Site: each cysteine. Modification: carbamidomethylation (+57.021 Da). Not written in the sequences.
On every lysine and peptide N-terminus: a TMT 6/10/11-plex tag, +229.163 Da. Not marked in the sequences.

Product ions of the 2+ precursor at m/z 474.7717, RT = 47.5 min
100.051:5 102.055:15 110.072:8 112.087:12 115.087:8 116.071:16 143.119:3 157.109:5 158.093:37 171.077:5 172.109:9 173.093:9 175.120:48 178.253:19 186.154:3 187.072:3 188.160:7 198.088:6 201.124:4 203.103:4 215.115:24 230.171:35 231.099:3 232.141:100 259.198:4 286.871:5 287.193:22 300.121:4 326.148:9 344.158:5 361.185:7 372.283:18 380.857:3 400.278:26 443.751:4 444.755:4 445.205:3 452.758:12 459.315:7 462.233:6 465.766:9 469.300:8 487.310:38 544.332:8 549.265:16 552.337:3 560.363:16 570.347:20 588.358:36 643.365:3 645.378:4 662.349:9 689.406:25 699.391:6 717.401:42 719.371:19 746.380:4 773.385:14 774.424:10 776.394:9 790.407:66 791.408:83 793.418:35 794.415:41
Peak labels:
232.141 y(2)
175.120 y(1)
717.401 b(5)
487.310 b(3)
158.093 y(1)-NH3
588.358 b(4)
230.171 tag ion
400.278 b(2)
689.406 a(5)
215.115 y(2)-NH3
287.193 b(1)
570.347 b(4)-H2O
372.283 a(2)
549.265 y(5)
560.363 a(4)
102.055 immonium E
112.087 immonium R-NH3
774.424 b(6)
465.766 parent-H2O++
662.349 y(6)
469.300 b(3)-H2O
361.185 y(3)
459.315 a(3)
699.391 b(5)-H2O
462.233 y(4)
344.158 y(3)-NH3
157.109 y(1)-H2O
203.103 internal TE-CO
259.198 a(1)
201.124 internal LS
231.099 internal TE
187.072 internal EG
445.205 y(4)-NH3
Ranking:
* GLSTEGR, probability 0.99
PTMs: only the fixed ones
Molecular formula: C36[13C]4H70N11[15N]O14
Share of listed intensity explained: 59%
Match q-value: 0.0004
Measured neutral mass: 947.529 Da

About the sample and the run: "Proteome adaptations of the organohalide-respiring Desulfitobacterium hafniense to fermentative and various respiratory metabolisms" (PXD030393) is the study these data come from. The specimen is from Desulfitobacterium hafniense DCB-2. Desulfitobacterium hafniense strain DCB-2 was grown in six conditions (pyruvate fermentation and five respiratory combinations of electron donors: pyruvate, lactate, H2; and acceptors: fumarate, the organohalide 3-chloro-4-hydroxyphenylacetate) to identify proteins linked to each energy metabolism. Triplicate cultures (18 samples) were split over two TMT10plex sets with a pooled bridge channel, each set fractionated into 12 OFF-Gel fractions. Conditions of this sample: strain: DCB-2; material: cells; extract: OFF-Gel peptide fraction; fraction: 04. Protease used: trypsin. Instrument and fragmentation method: Orbitrap Fusion Lumos, HCD.